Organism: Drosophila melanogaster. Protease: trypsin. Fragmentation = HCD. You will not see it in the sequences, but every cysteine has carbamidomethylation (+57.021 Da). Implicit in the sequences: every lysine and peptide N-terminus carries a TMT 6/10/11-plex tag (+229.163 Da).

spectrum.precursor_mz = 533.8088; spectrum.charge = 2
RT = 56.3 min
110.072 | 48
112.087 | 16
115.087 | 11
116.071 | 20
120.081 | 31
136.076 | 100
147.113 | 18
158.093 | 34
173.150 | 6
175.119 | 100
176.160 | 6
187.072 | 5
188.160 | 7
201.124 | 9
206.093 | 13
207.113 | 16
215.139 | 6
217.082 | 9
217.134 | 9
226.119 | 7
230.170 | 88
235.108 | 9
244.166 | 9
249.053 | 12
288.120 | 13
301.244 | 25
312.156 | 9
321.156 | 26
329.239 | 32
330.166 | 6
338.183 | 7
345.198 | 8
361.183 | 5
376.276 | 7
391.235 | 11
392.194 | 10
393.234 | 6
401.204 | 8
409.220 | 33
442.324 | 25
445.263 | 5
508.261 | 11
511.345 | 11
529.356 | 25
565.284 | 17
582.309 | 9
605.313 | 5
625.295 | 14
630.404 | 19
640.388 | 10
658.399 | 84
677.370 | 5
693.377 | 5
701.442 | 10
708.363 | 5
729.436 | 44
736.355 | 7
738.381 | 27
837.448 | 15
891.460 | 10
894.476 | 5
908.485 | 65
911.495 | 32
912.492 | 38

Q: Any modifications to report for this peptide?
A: No.

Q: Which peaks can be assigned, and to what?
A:
- 112.087: Imm-R-NH3
- 136.076: Imm-Y
- 158.093: y1-NH3
- 175.119: y1
- 201.124: int LS
- 207.113: int AY-CO
- 217.082: int SE
- 230.170: intact tag
- 235.108: int AY
- 288.120: int SEA
- 301.244: a1
- 312.156: int LSE-H2O
- 321.156: y2-NH3
- 329.239: b1
- 330.166: int LSE
- 338.183: y2
- 361.183: y6-NH3^2
- 392.194: y3-NH3
- 401.204: int LSEA
- 409.220: y3
- 442.324: b2
- 511.345: b3-H2O
- 529.356: b3
- 625.295: y5
- 630.404: a4
- 640.388: b4-H2O
- 658.399: b4
- 701.442: a5
- 729.436: b5
- 738.381: y6

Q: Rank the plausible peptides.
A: VLSEAYR 99%

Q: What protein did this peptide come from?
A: 2-methoxy-6-polyprenyl-1,4-benzoquinol methylase, mitochondrial (Coq5, Q9VYF8), residues 202 to 208.